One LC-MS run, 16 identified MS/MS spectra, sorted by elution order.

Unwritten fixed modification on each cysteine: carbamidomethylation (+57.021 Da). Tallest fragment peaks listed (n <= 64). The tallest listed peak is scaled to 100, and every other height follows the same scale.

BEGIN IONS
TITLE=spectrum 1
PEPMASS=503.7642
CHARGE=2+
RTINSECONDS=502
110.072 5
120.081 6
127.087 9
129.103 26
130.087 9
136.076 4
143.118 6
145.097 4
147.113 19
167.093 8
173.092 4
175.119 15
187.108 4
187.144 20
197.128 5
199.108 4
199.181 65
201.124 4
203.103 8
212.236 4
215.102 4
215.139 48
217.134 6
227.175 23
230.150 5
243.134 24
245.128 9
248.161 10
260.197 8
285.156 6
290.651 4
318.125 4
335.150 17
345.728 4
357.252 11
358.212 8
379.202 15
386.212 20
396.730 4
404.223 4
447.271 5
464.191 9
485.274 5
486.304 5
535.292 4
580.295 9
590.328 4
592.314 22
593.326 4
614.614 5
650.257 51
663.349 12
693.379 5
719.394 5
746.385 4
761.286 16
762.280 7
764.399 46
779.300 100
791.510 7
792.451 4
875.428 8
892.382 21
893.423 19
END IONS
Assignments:
ion	m/z
y1 +K	147.11
y2 +T	248.16
y3 +M	379.20
y5 +GV	535.29
y6 +G	592.31
y7 +A	663.35
y8 +T	764.40
b2 +IE	243.13
y1-H2O	129.10
y1-NH3	130.09
y2-H2O	230.15
y8-H2O	746.39
y9-H2O	875.43
a2	215.14
int(AGGV)	285.16
ID: IETAGGVMTK 99%
Elemental formula: C42H75N11O15S; Calculated mass: 1005.5165 Da

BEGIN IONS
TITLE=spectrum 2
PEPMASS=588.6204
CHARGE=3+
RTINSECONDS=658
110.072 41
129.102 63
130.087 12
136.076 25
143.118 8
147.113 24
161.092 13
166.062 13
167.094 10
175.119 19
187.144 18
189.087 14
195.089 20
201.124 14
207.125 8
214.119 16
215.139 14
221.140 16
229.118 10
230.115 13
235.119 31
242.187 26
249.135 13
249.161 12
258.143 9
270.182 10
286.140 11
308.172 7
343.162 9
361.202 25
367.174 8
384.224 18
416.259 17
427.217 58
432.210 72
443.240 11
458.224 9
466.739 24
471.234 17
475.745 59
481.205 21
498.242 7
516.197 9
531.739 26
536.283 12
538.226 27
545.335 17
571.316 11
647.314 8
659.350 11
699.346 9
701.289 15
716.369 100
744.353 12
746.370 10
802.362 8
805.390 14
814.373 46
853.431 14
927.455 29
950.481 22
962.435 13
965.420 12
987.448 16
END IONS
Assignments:
ion	m/z
y1 +R	175.12
y3 +IQ	416.26
y5 +QD	659.35
y6 +G	716.37
y7 +H	853.43
y7++	427.22
y8 +P	950.48
y8++	475.75
y11++ +LDD	647.31
y13++ +GH	744.35
b4	471.23
b6 +LD	699.35
b7 +D	814.37
y8-H2O++	466.74
a2	249.16
a4	443.24
int(GHL)	308.17
int(HLDD)	481.21
imm. H	110.07
imm. Y	136.08
ID: LYGHLDDPHGQDIQR 99%
Elemental formula: C76H114N24O25; Calculated mass: 1762.8387 Da

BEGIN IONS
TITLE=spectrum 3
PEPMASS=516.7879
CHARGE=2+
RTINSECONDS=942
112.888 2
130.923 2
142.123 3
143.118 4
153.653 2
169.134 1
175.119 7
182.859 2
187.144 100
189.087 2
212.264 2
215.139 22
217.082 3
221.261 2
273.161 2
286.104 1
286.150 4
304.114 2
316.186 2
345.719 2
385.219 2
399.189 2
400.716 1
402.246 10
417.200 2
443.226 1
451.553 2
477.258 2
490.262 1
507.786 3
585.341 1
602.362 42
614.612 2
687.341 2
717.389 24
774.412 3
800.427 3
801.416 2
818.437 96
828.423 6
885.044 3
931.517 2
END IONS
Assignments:
ion	m/z
y1 +R	175.12
y3 +VQ	402.25
y5 +SL	602.36
y6 +D	717.39
y7 +T	818.44
y8 +L	931.52
b2 +TL	215.14
b3 +T	316.19
y2-NH3	286.15
y3-NH3	385.22
y5-NH3	585.34
y7-H2O	800.43
y7-NH3	801.42
y7-H2O++	400.72
a2	187.14
precursor-H2O++	507.79
int(TD-CO)	189.09
int(TD)	217.08
int(TDS-H2O)	286.10
int(TDS)	304.11
int(LTDS)	417.20
ID: TLTDSLVQR 99%
Elemental formula: C43H77N13O16; Calculated mass: 1031.5611 Da

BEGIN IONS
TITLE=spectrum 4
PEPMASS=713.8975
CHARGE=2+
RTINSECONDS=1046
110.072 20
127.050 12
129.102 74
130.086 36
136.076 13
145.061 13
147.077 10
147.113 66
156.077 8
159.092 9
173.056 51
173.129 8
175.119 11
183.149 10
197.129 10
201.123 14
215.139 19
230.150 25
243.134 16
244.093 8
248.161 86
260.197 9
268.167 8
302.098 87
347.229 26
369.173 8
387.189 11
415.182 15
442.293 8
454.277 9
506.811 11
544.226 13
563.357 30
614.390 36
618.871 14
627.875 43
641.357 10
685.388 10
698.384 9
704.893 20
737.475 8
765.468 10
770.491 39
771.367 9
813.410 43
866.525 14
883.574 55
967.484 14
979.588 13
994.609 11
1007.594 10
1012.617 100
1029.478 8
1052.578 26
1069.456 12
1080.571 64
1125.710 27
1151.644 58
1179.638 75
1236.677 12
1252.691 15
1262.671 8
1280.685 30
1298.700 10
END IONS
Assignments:
ion	m/z
y1 +K	147.11
y2 +T	248.16
y3 +V	347.23
y6 +PGI	614.39
y7 +R	770.49
y8 +I	883.57
y8++	442.29
y9 +E	1012.62
y9++	506.81
y10 +I	1125.71
y10++	563.36
y11++ +E	627.88
y12++ +D	685.39
b2 +GD	173.06
b3 +E	302.10
b4 +I	415.18
b5 +E	544.23
b7 +IR	813.41
b9 +PG	967.48
b10 +I	1080.57
b11 +V	1179.64
b12 +T	1280.69
y1-H2O	129.10
y1-NH3	130.09
y2-H2O	230.15
y9-H2O	994.61
y11-H2O++	618.87
b12-H2O	1262.67
a2	145.06
a4	387.19
a10	1052.58
a11	1151.64
a12	1252.69
precursor-H2O++	704.89
int(VT-CO)	173.13
int(VT)	201.12
int(EI-CO)	215.14
int(EI)	243.13
int(PGI)	268.17
ID: GDEIEIRPGIVTK 99%
Elemental formula: C62H107N17O21; Calculated mass: 1425.7827 Da

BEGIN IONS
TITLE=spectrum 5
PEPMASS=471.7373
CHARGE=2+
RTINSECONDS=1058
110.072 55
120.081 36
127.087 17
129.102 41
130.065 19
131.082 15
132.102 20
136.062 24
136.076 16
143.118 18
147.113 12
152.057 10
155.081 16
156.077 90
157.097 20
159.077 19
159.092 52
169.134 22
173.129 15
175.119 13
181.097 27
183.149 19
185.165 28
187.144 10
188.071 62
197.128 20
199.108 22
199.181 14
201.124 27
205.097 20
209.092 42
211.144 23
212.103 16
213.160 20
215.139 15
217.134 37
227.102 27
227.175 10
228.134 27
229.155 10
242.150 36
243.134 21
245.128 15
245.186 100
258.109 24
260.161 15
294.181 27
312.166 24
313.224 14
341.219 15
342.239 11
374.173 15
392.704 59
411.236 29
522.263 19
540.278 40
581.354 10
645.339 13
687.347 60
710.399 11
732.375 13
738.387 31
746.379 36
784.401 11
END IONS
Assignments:
ion	m/z
y1 +H	156.08
y3 +GV	312.17
y4 +V	411.24
y5 +E	540.28
y6 +F	687.35
y7 +P	784.40
y7++	392.70
b2 +TG	159.08
y5-H2O	522.26
a2	131.08
a3	228.13
int(PFE)	374.17
imm. H	110.07
imm. F	120.08
ID: TGPFEVGVH 99%
Elemental formula: C43H63N11O13; Calculated mass: 941.4607 Da

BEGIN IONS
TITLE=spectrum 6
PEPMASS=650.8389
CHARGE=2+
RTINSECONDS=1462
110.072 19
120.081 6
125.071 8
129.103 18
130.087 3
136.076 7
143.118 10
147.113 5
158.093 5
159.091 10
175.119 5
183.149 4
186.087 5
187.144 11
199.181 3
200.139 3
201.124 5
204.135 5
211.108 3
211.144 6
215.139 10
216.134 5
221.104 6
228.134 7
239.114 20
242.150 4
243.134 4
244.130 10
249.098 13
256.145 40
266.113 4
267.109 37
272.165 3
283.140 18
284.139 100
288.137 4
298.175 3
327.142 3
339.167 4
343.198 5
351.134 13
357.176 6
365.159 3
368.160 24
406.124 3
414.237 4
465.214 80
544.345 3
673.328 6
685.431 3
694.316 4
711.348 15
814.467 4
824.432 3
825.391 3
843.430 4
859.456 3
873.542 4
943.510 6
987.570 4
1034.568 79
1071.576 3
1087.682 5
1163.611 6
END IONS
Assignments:
ion	m/z
y1 +R	175.12
y5	711.35
y6 +I	824.43
y8 +PL	1034.57
y9 +E	1163.61
b2 +HE	267.11
y1-NH3	158.09
y5-NH3	694.32
b2-H2O	249.10
a2	239.11
imm. H	110.07
imm. F	120.08
imm. Y	136.08
ID: HEPLIPFYER 99%
Elemental formula: C62H89N15O16; Calculated mass: 1299.6612 Da

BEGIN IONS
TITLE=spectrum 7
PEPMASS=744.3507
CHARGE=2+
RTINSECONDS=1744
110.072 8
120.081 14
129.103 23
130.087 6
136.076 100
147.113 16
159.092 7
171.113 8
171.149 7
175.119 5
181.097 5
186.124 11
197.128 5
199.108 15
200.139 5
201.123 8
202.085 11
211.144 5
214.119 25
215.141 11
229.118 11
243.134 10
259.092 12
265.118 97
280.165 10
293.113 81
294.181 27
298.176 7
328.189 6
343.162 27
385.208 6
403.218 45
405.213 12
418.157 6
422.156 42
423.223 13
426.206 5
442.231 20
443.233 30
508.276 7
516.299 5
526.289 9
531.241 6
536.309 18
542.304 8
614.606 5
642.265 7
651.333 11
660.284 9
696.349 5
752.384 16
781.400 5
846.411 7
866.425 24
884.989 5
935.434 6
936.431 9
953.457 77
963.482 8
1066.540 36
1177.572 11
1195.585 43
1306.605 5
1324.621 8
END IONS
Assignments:
ion	m/z
y1 +K	147.11
y2 +F	294.18
y3 +E	423.22
y4 +L	536.31
y5 +D	651.33
y6 +T	752.38
y7 +N	866.43
y8 +S	953.46
y9 +L	1066.54
y10 +E	1195.59
y11 +E	1324.62
b2 +YE	293.11
b3 +E	422.16
y1-H2O	129.10
y1-NH3	130.09
y3-H2O	405.21
y8-NH3	936.43
y10-H2O	1177.57
y11-H2O	1306.61
a2	265.12
int(LS)	201.12
int(EL-CO)	215.14
int(DL)	229.12
int(EL)	243.13
int(EE)	259.09
int(SNTD)	418.16
imm. F	120.08
imm. Y	136.08
ID: YEELSNTDLEFK 99%
Elemental formula: C66H98N14O25; Calculated mass: 1486.6828 Da

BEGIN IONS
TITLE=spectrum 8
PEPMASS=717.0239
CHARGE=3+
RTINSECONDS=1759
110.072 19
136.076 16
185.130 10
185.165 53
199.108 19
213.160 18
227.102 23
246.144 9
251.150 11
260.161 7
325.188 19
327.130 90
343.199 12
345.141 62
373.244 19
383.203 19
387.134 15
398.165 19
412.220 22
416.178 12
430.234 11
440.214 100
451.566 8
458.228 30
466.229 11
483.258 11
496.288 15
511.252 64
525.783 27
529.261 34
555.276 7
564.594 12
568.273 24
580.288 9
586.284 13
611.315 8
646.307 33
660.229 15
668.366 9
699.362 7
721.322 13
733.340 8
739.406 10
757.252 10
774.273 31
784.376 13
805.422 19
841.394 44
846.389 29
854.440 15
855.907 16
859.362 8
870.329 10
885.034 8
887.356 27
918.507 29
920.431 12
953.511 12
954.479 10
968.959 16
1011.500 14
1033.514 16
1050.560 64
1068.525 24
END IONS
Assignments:
ion	m/z
y2 +IN	246.14
y3 +H	383.20
y4 +I	496.29
y5 +D	611.32
y6 +K	739.41
y7 +D	854.44
y8 +V	953.51
y9 +P	1050.56
y9++	525.78
y15++	855.91
y16++ +E	920.43
y17++ +P	968.96
y17+++	646.31
b2 +VL	213.16
a2	185.17
int(NLP)	325.19
int(VDK)	343.20
int(PEC)	387.13
int(DNLP)	440.21
int(VDKD)	458.23
int(PVDKD)	555.28
int(PECASD)	660.23
int(PVDKDI)	668.37
imm. H	110.07
ID: VLPECASDNLPVDKDIHIN 99%
Elemental formula: C92H149N25O32S; Calculated mass: 2148.0521 Da

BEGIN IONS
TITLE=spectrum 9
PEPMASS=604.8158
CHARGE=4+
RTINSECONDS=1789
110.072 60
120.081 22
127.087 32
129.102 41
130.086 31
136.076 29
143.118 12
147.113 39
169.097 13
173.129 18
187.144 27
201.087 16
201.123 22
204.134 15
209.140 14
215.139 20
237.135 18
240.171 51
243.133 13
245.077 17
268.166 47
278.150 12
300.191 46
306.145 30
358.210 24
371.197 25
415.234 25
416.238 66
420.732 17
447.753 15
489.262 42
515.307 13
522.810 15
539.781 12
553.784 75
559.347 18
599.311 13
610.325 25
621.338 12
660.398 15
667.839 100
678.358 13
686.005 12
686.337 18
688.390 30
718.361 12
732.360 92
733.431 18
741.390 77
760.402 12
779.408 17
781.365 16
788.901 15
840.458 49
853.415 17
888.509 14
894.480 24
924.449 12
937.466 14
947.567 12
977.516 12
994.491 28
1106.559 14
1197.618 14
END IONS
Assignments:
ion	m/z
y1 +K	147.11
y6	741.39
y6++	371.20
y7 +V	840.46
y7++	420.73
y10 +DEI	1197.62
y10++	599.31
y20+++	760.40
b2 +HV	237.14
b6	660.40
b9 +TTD	977.52
b9++	489.26
b10 +E	1106.56
b10++	553.78
b11++ +L	610.33
b12++ +D	667.84
b13++ +E	732.36
b14++ +I	788.90
b18+++	686.01
y1-H2O	129.10
y1-NH3	130.09
a2	209.14
int(IT-CO)	187.14
int(IT)	215.14
int(EL)	243.13
int(DE)	245.08
int(PGI)	268.17
imm. H	110.07
b18+++ 13C	686.34
ID: HVRPGITTDELDEIVHNETIK 99%
Elemental formula: C104H170N30O36; Calculated mass: 2415.2394 Da

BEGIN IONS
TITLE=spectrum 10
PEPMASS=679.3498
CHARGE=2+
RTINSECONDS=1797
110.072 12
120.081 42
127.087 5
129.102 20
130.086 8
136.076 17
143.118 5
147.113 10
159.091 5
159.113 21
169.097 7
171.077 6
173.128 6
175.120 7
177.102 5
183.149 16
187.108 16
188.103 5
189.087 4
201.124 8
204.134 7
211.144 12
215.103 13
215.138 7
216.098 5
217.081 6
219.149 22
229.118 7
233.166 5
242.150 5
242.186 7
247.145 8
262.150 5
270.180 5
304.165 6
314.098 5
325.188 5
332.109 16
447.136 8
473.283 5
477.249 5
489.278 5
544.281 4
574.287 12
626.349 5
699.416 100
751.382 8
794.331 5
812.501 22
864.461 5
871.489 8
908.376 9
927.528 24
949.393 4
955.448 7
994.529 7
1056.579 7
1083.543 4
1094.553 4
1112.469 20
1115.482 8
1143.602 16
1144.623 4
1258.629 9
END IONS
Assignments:
ion	m/z
y1 +R	175.12
y2 +S	262.15
y4 +NL	489.28
y6 +PL	699.42
y7 +L	812.50
y8 +D	927.53
y9 +E	1056.58
y10 +S	1143.60
y11 +D	1258.63
b2 +VD	215.10
a2	187.11
int(DSE-H2O)	314.10
int(PLN)	325.19
int(DSE)	332.11
int(DSED)	447.14
ID: VDSEDLPLNLSR 99%
Elemental formula: C57H96N16O22; Calculated mass: 1356.6885 Da

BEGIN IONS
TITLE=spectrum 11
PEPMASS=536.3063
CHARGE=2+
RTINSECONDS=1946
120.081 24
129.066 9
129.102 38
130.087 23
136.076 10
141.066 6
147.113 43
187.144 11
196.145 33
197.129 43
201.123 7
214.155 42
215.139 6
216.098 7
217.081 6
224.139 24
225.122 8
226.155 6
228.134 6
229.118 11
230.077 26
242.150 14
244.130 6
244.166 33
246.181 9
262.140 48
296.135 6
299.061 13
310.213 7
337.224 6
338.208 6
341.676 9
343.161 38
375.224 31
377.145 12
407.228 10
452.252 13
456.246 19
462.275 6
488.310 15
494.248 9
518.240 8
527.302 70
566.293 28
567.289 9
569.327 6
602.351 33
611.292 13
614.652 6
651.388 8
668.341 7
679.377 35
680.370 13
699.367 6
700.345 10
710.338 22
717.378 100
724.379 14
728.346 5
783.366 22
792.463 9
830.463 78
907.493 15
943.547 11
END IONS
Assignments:
ion	m/z
y1 +K	147.11
y2 +D	262.14
y3 +L	375.22
y4 +L	488.31
y5 +N	602.35
y6 +D	717.38
y7 +I	830.46
y8 +L	943.55
b2 +QL	242.15
y1-H2O	129.10
y1-NH3	130.09
y2-H2O	244.13
y6-H2O	699.37
b2-H2O	224.14
b2-NH3	225.12
b3-H2O	337.22
b3-NH3	338.21
b4-H2O	452.25
b5-H2O	566.29
b6-H2O	679.38
b7-H2O	792.46
b8-H2O	907.49
a2	214.16
precursor-H2O++	527.30
int(ID-CO)	201.12
int(NL)	228.13
int(ID)	229.12
int(DN)	230.08
int(IDN)	343.16
int(LIDN)	456.25
ID: QLIDNLLDK 99%
Elemental formula: C47H82N12O16; Calculated mass: 1070.5972 Da

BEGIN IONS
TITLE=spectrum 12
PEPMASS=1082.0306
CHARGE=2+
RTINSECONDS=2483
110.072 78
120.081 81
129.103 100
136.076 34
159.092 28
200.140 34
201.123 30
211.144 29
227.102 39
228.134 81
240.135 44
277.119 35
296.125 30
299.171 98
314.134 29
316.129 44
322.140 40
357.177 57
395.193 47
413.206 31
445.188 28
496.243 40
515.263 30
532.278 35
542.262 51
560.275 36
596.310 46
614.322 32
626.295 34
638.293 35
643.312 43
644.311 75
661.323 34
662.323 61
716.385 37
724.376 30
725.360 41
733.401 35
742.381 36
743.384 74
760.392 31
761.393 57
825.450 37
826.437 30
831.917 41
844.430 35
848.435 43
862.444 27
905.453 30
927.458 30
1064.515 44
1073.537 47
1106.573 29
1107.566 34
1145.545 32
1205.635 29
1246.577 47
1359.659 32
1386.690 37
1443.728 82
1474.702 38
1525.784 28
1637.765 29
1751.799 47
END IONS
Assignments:
ion	m/z
y5	716.39
y9	1145.55
y10 +T	1246.58
y11 +L	1359.66
y12 +D	1474.70
y13 +Y	1637.77
y14 +N	1751.80
b2 +NL	228.13
b3 +A	299.17
a2	200.14
imm. H	110.07
imm. Y	136.08
ID: NLAINYDLTNEADQYLHR 99%
Elemental formula: C94H143N27O32; Calculated mass: 2162.0392 Da

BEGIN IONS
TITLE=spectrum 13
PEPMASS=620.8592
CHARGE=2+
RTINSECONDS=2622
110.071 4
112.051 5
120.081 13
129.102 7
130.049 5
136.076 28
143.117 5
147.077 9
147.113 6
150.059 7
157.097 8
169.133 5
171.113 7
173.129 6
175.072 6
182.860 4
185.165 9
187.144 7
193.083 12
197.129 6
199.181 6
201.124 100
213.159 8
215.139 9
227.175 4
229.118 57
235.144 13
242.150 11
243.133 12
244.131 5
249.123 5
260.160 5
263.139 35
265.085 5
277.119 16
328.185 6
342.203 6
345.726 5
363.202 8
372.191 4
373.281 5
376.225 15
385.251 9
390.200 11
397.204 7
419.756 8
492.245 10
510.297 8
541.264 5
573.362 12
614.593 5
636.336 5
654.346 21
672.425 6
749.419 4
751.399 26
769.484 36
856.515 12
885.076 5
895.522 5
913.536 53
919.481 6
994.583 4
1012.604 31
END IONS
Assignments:
ion	m/z
y1 +K	147.11
y3 +LL	373.28
y5 +AE	573.36
y6 +V	672.43
y7 +P	769.48
y8 +S	856.52
y9 +G	913.54
y10 +V	1012.60
b2 +DI	229.12
b3 +V	328.19
y1-H2O	129.10
y8-H2O++	419.76
y9-H2O	895.52
y10-H2O	994.58
a2	201.12
int(VA-CO)	143.12
int(VG)	157.10
int(PV-CO)	169.13
int(VA)	171.11
int(IV-CO)	185.17
int(PV)	197.13
int(LL-CO)	199.18
int(IV)	213.16
int(EL-CO)	215.14
int(LL)	227.18
int(EL)	243.13
int(VGS)	244.13
int(PVAEL)	510.30
ID: DIVGSPVAELLK 99%
Elemental formula: C56H97N13O18; Calculated mass: 1239.7075 Da

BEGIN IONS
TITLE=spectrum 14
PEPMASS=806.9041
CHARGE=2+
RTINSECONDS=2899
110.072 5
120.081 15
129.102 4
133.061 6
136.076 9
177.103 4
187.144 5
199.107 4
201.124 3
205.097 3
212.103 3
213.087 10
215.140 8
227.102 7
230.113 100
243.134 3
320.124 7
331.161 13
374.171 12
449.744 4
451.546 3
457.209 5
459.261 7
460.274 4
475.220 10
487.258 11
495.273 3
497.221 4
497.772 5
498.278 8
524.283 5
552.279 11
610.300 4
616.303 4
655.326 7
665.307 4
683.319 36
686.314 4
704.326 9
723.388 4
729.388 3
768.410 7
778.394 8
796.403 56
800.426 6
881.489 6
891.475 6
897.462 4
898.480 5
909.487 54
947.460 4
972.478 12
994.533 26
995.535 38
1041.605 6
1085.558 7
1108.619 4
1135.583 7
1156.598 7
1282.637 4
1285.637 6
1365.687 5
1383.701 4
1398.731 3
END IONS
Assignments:
ion	m/z
y1 +N	133.06
y2 +P	230.11
y3 +T	331.16
y6 +PEF	704.33
b5	552.28
b6 +M	683.32
b7 +I	796.40
b8 +I	909.49
b10 +PE	1135.58
b12 +FT	1383.70
y2-H2O	212.10
y2-NH3	213.09
y6-H2O	686.31
b6-H2O	665.31
b7-H2O	778.39
b8-H2O	891.48
b12-H2O	1365.69
a5	524.28
a6	655.33
a7	768.41
a8	881.49
int(TP)	199.11
int(PE)	227.10
int(PEF)	374.17
int(PEFT)	475.22
int(IPEF)	487.26
int(HMII)	495.27
int(IDHM)	497.22
imm. H	110.07
imm. F	120.08
ID: SVIDHMIIPEFTPN 99%
Elemental formula: C73H113N17O22S; Calculated mass: 1611.7967 Da

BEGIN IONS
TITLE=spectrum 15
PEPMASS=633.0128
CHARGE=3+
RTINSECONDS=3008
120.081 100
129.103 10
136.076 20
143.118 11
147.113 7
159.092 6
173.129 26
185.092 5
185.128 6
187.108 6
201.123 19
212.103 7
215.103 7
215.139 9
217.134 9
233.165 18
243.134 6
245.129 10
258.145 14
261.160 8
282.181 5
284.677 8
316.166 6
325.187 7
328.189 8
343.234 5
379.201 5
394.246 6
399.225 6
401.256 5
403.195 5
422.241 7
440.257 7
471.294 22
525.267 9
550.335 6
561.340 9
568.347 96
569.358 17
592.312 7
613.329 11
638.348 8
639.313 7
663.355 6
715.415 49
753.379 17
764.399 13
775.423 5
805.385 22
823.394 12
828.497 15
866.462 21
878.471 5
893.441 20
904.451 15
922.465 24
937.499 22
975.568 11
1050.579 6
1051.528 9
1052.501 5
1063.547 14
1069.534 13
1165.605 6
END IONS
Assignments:
ion	m/z
y1 +K	147.11
y4 +PNI	471.29
y5 +P	568.35
y5++	284.68
y6 +F	715.42
y7 +I	828.50
y8 +F	975.57
b5	525.27
b7 +GG	639.31
b9 +PS	823.39
b10 +V	922.47
b11 +F	1069.53
y1-H2O	129.10
b4-NH3	379.20
b9-H2O	805.39
b10-H2O	904.45
b11-H2O	1051.53
b11-NH3	1052.50
int(PS)	185.09
int(SV)	187.11
int(PN)	212.10
int(LE-CO)	215.14
int(FP-CO)	217.13
int(FI-CO)	233.17
int(LE)	243.13
int(FP)	245.13
int(FI)	261.16
int(PNL)	325.19
int(PPNI)	422.24
imm. F	120.08
ID: APNLEGGPSVFIFPPNIK 99%
Elemental formula: C90H137N21O24; Calculated mass: 1896.0145 Da

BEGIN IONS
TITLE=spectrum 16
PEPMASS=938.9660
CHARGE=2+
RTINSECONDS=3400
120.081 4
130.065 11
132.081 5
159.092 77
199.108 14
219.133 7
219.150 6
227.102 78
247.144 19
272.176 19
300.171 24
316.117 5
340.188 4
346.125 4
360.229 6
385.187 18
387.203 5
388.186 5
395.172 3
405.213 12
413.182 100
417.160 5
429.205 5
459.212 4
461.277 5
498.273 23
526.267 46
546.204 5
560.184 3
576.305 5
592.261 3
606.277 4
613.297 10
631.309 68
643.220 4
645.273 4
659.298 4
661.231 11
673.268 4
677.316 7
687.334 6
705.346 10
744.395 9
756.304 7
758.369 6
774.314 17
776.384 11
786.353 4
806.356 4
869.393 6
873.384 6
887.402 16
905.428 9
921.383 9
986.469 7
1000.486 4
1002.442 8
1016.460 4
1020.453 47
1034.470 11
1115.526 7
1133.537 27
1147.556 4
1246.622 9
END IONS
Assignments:
ion	m/z
y2 +LS	219.13
y3 +W	405.21
y5 +PE	631.31
y6 +I	744.40
b2 +VF	247.14
b3 +I	360.23
b4 +T	461.28
b5 +D	576.31
b6 +E	705.35
b7 +A	776.38
b8 +E	905.43
b9 +D	1020.45
b10 +L	1133.54
b11 +I	1246.62
y3-H2O	387.20
y5-H2O	613.30
b6-H2O	687.33
b7-H2O	758.37
b9-H2O	1002.44
b10-H2O	1115.53
a2	219.15
int(PE-CO)	199.11
int(PE)	227.10
int(WL-CO)	272.18
int(WL)	300.17
int(DEA)	316.12
int(IPE)	340.19
int(TDE)	346.13
int(PEW-H2O)	395.17
int(PEW)	413.18
int(TDEA)	417.16
int(ITDE)	459.21
int(IPEW)	526.27
imm. F	120.08
imm. W	159.09
ID: VFITDEAEDLIPEWLS 99%
Elemental formula: C87H129N17O29; Calculated mass: 1875.9142 Da

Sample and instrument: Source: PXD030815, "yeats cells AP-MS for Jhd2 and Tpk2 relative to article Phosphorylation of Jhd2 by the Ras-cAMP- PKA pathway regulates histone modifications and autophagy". The sample is from Saccharomyces cerevisiae. Yeast grown in YPD to OD600 1.0; bead-beater lysis; anti-FLAG or IgG bead pull-down of tagged bait; on-bead reduction, alkylation, trypsin digestion; C18 desalting; nanoLC (PepMap C18, 70 min gradient) on Q Exactive HF, DDA; Proteome Discoverer search with phosphosites. The sample: material: affinity-purified protein complexes from cell lysate; medium: YPD rich medium; time: grown to OD600 1.0; extract: anti-FLAG or IgG bead affinity purification, on-bead trypsin digest. Digestion of the proteins employed trypsin. Acquisition: HCD on Q Exactive HF.